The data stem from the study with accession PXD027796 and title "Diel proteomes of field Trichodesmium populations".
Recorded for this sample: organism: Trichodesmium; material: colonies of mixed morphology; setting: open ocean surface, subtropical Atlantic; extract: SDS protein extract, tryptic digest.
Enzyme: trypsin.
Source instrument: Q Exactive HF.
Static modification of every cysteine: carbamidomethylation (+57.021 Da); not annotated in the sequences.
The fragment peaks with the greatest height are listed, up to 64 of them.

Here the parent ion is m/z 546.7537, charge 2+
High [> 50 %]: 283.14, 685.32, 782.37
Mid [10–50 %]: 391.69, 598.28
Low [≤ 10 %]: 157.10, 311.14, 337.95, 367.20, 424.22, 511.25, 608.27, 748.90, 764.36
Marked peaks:
283.14 → a2
311.14 → b2
367.20 → y3
391.69 → y8++
424.22 → y4
511.25 → y5
598.28 → y6
685.32 → y7
764.36 → y8-H2O
782.37 → y8
Sequence: YFPSSSGGYK, 0.99
Chemical formula: C51H69N11O16; Theoretical neutral mass: 1091.4924 Da; Cleavages seen: 6 of 9; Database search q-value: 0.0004; Residues the ladder does not order: Y1-F2, G8-K10